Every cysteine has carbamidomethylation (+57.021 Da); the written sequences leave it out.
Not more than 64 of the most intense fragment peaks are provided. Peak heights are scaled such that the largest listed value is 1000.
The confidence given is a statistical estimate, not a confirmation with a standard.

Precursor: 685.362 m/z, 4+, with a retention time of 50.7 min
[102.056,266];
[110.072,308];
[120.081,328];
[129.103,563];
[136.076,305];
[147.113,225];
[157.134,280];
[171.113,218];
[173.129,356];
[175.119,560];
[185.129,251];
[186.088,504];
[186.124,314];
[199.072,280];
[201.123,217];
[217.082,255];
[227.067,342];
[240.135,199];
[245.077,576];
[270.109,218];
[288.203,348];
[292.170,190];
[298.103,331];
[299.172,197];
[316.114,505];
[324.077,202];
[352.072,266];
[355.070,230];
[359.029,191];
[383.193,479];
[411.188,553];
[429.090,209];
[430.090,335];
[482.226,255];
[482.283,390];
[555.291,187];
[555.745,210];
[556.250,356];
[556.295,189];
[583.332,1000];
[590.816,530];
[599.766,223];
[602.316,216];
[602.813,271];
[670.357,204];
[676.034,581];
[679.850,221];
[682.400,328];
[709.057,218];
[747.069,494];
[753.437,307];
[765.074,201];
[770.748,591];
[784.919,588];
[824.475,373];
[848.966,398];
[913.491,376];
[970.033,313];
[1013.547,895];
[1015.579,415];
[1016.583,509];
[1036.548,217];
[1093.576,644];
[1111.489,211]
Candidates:
1. EDALANVSIEKPIHQGPDAAVTGHIR: very high
PTMs: none
Monoisotopic mass: 2737.4147 Da
Cleavages seen: 20 of 25
Source protein: Coatomer subunit beta (COPB1, P53618)
Protein's organism: Homo sapiens
Ions assigned: a_1 = 102.056, imm(H) = 110.072, internal-AL-CO = 157.134, internal-AV = 171.113, internal-SI-CO = 173.129, y_1 = 175.119, internal-AL = 185.129, internal-AN = 186.088, internal-SI = 201.123, a_2 = 217.082, b_2-H2O = 227.067, b_2 = 245.077, internal-GPD = 270.109, y_2 = 288.203, y_5^2+ = 292.170, b_3-H2O = 298.103, internal-LAN = 299.172, b_3 = 316.114, b_4-H2O = 411.188, b_5-H2O = 482.226, y_4 = 482.283, y_5 = 583.332, y_12-H2O^2+ = 602.316, y_12-NH3^2+ = 602.813, y_19^3+ = 676.034, y_13^2+ = 679.850, y_6 = 682.400, y_20^3+ = 709.057, y_21^3+ = 747.069, y_7 = 753.437, y_22^3+ = 770.748, y_15^2+ = 784.919, y_8 = 824.475, y_16^2+ = 848.966, y_17^2+ = 913.491, y_18^2+ = 970.033, y_19^2+ = 1013.547, y_10 = 1036.548, y_11 = 1093.576

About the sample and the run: This one is from Homo sapiens. The sample: material: kidney tissue; method: LC-MS/MS, Q Exactive HF. The method of fragmentation was HCD.